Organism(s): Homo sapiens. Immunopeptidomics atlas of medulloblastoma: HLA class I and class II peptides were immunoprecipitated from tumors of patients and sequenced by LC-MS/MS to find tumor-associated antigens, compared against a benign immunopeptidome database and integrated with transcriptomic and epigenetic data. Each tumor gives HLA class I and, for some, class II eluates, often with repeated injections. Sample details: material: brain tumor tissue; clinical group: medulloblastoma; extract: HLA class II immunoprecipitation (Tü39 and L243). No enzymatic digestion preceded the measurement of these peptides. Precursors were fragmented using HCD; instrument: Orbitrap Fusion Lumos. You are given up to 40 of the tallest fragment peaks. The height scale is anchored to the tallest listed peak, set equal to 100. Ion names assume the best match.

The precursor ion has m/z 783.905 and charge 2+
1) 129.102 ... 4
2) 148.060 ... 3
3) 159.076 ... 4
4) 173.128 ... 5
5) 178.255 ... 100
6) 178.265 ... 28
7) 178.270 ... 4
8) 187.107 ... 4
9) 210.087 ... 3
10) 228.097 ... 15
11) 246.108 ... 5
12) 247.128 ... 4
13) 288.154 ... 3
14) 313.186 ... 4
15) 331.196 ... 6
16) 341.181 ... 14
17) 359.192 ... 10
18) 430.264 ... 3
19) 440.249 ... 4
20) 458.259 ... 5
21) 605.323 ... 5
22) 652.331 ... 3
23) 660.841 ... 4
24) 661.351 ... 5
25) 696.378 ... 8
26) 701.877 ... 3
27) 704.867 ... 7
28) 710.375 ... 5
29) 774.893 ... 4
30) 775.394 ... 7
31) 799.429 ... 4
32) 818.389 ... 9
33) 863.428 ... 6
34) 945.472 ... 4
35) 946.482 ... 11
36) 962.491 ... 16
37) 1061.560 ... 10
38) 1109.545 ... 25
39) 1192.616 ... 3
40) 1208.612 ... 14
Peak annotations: {"1109.545": "y9", "228.097": "b3-H2O", "341.181": "b4-H2O", "1208.612": "y10", "946.482": "y8", "359.192": "b4", "818.389": "y7", "704.867": "y12(2+)", "775.394": "p-NH3(2+)", "331.196": "a4", "661.351": "y11(2+)", "458.259": "b5", "710.375": "b13(2+)", "246.108": "b3", "660.841": "b12(2+)", "774.893": "p-H2O(2+)", "440.249": "b5-H2O", "159.076": "b2", "247.128": "y2", "148.060": "y1", "1192.616": "b11", "652.331": "b12-NH3(2+)", "288.154": "int. SSI", "430.264": "a5"}
Top candidate: ASSIVYKKEGEQVE
Match confidence: near certain
Molecular formula: C68H111N17O25 | Explained intensity: 45% | Backbone bonds with an ion: 9 of 13 | Protein match: T-cell surface glycoprotein CD4 (CD4, P01730) | Residues: 207-220 | Measured neutral mass: 1565.795 Da | Residues whose order the peaks leave open: A1-S2, K8-E11